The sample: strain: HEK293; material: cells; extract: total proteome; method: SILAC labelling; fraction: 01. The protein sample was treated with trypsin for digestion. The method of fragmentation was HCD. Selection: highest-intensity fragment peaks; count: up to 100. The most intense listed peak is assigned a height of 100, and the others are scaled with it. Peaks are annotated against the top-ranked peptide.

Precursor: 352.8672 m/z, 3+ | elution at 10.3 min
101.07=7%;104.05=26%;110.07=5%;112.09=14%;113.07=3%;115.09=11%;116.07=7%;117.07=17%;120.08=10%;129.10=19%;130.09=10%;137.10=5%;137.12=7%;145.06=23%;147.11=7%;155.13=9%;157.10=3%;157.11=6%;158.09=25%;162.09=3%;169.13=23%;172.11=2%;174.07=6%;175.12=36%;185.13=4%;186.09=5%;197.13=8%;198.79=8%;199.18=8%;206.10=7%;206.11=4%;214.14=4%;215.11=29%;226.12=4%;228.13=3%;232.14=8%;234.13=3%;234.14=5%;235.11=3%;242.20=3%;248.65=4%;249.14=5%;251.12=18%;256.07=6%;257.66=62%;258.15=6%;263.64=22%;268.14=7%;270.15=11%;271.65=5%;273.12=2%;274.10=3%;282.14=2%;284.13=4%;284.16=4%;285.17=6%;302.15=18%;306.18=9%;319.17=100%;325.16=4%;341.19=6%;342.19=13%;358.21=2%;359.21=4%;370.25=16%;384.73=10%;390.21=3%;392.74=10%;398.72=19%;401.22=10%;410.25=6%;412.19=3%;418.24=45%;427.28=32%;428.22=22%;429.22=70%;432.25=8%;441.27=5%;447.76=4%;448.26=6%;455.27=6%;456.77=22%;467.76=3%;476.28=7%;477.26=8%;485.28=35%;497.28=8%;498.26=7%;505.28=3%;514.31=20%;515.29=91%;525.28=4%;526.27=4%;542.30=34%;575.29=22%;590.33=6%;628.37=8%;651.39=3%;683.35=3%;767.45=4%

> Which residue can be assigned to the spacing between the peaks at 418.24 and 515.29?
The spacing of 97.05 matches proline (P), whose residue mass is 97.05.

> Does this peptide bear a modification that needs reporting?
Nope.

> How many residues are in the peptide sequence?
10 residues long.

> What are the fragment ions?
imm. Q (101.07); imm. R-NH3 (112.09); a2 (117.07); b2 (145.06); y1-H2O (157.11); y1-NH3 (158.09); internal-PV-CO (169.13); y1 (175.12); internal-GQ (186.09); internal-PV (197.13); b4-H2O^2 (206.11); b4^2 (215.11); y2 (232.14); y5-H2O^2 (249.14); y5^2 (258.15); b5^2 (271.65); b3 (273.12); internal-PVS (284.16); internal-QR (285.17); y3-NH3 (302.15); y3 (319.17); internal-GQR (342.19); y7^2 (392.74); a4 (401.22); b4-NH3 (412.19); y4 (418.24); b4 (429.22); y8-H2O^2 (447.76); y8-NH3^2 (448.26); y8^2 (456.77); y9^2 (485.28); y5-H2O (497.28); y5-NH3 (498.26); a5 (514.31); y5 (515.29); b5-NH3 (525.28); b5 (542.30); y6 (628.37); y7-NH3 (767.45)

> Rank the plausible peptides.
SGQRIPVSGR
Probability: 0.99

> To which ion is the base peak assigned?
It is y3 at m/z 319.17: the last 3 residues (SGR), charge 1+.

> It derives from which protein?
Ferredoxin-2, mitochondrial (FDX2, Q6P4F2), residues 76 to 85.

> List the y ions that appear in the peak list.
y1, y2, y3, y4, y5, y6, y7, y8 and y9.